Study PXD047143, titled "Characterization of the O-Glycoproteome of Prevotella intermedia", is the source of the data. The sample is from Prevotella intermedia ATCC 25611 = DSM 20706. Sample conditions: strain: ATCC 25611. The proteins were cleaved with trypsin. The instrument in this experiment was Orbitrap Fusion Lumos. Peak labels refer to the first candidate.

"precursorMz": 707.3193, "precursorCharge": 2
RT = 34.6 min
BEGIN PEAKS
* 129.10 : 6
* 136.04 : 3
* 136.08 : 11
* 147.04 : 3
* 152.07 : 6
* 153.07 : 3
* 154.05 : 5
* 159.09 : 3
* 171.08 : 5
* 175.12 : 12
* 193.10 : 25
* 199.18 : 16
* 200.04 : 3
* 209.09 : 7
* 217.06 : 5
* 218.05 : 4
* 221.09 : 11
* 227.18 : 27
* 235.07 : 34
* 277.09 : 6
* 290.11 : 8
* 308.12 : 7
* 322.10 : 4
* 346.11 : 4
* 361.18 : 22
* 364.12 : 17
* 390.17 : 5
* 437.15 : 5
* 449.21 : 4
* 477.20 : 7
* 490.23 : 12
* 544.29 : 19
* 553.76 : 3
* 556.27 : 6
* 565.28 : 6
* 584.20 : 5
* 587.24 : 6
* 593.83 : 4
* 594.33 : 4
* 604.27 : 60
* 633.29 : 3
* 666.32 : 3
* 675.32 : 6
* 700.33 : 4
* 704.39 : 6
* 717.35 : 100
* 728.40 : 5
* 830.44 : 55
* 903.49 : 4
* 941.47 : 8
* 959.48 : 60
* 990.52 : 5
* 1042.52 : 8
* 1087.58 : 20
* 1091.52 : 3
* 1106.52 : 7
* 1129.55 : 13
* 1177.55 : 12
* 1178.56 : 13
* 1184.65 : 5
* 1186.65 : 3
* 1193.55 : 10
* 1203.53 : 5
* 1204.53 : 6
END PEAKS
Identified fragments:
175.12,y1
361.18,y3
490.23,y4
604.27,y5
717.35,y6
830.44,y7
959.48,y8
1106.52,y9
553.76,y9^2+
1193.55,y10
221.09,b2
308.12,b3
584.20,b5
587.24,y5-NH3
700.33,y6-NH3
941.47,y8-H2O
1042.52,y9-CH4SO
1129.55,y10-CH4SO
290.11,b3-H2O
437.15,b4-H2O
633.29,b6-CH4SO
193.10,a2
675.32,p-CH4SO^2+
277.09,int M(ox)E
346.11,int SM(ox)E-H2O
364.12,int SM(ox)E
390.17,int M(ox)EI
477.20,int SM(ox)EI
136.08,imm. Y
Potential peptides:
1. GYSM(ox)EIINEGER (confidence 99%)
PTMs: oxidation on M4 | Molecular formula: C58H92N16O23S | Theoretical neutral mass: 1412.6242 Da | Precursor error: -0.1 ppm | Backbone bonds with an ion: 9 of 11 | Order not shown by the fragments: G1-Y2, G10-E11
Probable second peptide in the scan: LLVPSAQGQTLASK, charge 2, m/z 706.91; its peaks: b2 227.18, y7 704.39, y9 903.49, y10 990.52, y11 1087.58, y12 1186.65